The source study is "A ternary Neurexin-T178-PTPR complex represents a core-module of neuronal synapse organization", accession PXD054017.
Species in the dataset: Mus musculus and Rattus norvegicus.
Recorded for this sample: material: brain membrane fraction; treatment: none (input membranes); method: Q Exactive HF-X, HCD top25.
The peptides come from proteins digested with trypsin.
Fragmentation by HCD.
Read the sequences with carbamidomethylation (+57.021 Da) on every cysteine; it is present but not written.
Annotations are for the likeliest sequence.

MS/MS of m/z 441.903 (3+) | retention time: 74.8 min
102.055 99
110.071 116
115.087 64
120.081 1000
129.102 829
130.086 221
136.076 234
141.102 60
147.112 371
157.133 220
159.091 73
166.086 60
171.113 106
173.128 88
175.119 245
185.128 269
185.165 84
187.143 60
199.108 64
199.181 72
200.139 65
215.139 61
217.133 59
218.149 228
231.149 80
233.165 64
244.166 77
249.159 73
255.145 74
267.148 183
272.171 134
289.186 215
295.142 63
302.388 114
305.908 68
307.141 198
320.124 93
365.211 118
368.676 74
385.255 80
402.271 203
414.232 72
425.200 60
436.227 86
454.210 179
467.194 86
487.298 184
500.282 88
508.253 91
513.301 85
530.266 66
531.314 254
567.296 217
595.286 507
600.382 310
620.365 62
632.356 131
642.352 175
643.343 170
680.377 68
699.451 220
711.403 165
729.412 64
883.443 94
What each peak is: 147.112: y1, 218.149: y2, 289.186: y3, 402.271: y4, 531.314: y5, 632.356: y6, 729.412: y7, 365.211: y7^2, 595.286: b5, 129.102: y1-H2O, 130.086: y1-NH3, 200.139: y2-H2O, 513.301: y5-H2O, 711.403: y7-H2O, 883.443: y9-H2O, 567.296: a5, 436.227: p-NH3^3, 320.124: internal FGD, 467.194: internal FFGD, 102.055: imm. E, 120.081: imm. F
Rank 1: KFFGDPTELAAK (99%)
Explained intensity: 51%
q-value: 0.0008
Precursor neutral mass: 1322.687 Da
Residues whose order the peaks leave open: K1-D5